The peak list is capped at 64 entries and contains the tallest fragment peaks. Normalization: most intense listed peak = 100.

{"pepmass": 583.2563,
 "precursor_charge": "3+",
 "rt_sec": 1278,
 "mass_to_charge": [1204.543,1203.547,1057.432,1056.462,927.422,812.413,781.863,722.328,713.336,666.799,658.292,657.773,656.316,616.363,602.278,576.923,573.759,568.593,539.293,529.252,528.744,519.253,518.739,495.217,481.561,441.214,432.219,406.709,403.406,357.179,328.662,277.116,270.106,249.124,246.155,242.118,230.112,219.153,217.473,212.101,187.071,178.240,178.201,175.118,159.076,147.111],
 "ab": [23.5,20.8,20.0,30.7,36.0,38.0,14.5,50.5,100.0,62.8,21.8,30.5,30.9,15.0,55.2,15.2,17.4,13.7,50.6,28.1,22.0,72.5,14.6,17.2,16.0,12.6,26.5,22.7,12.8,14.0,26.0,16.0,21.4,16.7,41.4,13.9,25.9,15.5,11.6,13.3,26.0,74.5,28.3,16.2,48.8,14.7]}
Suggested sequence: DATQEFEDVGHSGEAR
Posterior probability: 99%
Other contenders: n/a
Chemical formula: C71H106N22O30
Monoisotopic mass: 1746.7445 Da
Precursor error: +1.5 ppm
Explained intensity: 60%
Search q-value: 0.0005
Observed mass: 1746.747 Da
Order taken from the database: D1-A2, T3-Q4, G13-E14
What each peak is: a2 at 159.076; y1 at 175.118; b2 at 187.071; y2 at 246.155; b3-H2O at 270.106; y6(2+) at 328.662; y8(2+) at 406.709; y4 at 432.219; y5 at 519.253; y10(2+) at 528.744; y11(2+) at 602.278; y6 at 656.316; y12-NH3(2+) at 658.292; y12(2+) at 666.799; y7 at 713.336; y13-NH3(2+) at 722.328; y8 at 812.413; y9 at 927.422; y10 at 1056.462; y11 at 1203.547; y11 13C at 1204.543

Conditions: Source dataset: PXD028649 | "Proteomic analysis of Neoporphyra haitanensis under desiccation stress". The analysed material came from Pyropia haitanensis. The sample: material: thalli; treatment: desiccation to 5% relative water content. Cleavage enzyme: trypsin. The mass spectrometer used was Orbitrap Fusion Lumos, with HCD as the fragmentation method.